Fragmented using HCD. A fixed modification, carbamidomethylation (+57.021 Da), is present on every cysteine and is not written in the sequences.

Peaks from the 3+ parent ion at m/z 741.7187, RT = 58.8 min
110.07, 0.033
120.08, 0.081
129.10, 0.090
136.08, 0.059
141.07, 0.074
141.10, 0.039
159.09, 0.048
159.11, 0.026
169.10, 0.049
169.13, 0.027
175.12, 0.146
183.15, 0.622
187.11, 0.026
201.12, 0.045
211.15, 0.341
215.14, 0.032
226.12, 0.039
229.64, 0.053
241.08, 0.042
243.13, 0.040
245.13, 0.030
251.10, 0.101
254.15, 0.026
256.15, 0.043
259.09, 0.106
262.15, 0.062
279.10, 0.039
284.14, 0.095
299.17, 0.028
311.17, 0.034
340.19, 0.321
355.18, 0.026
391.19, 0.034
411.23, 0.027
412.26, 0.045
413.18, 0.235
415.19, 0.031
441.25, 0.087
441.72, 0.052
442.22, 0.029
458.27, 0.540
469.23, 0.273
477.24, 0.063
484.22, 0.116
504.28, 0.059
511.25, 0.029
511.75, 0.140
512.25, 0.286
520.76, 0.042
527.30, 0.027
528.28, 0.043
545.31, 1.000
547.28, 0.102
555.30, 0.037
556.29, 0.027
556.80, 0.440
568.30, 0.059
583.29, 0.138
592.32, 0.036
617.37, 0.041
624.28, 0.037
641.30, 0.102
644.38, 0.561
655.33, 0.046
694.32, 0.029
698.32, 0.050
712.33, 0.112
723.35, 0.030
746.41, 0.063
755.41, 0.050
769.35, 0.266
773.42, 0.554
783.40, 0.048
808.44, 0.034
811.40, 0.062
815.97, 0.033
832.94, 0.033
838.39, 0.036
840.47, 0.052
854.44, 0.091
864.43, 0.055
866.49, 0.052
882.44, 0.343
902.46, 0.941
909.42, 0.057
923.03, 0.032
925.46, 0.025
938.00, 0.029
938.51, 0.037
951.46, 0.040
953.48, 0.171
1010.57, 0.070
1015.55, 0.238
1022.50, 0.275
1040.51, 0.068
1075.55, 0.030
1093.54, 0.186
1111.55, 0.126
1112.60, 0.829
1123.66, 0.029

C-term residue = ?
R = arginine.

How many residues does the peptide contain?
Residue count: 21.

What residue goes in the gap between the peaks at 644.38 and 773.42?
Gap of 129.04 observed, consistent with residue mass 129.04 for glutamate (E).

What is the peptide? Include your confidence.
#1 APWEVEGLASAPIEEVSPVSR (99%)

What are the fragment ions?
a2	141.10
imm(W)	159.09
int. VS-CO	159.11
b2	169.10
y1	175.12
int. PI-CO	183.15
int. VS	187.11
int. PI	211.15
int. IE-CO	215.14
y4++	229.64
int. EE-H2O	241.08
int. IE	243.13
y2-NH3	245.13
int. PW-CO	256.15
int. EE	259.09
y2	262.15
int. PW	284.14
int. PIE	340.19
b3	355.18
int. APIE	411.23
int. PWE	413.18
y4-NH3	441.25
y4	458.27
int. PIEE	469.23
b4	484.22
int. PWEV	512.25
y5-H2O	527.30
y5-NH3	528.28
y5	545.31
y10++	556.80
int. PIEEV	568.30
b5	583.29
y11++	592.32
int. PWEVE	641.30
y6	644.38
int. PIEEVS	655.33
b6-H2O	694.32
int. PWEVEG	698.32
b6	712.33
y7-H2O	755.41
b7	769.35
y7	773.42
a8	854.44
b8-H2O	864.43
b8	882.44
y8	902.46
b9	953.48
y9	1015.55
b10-H2O	1022.50
b10	1040.51
b11-H2O	1093.54
b11	1111.55
y10	1112.60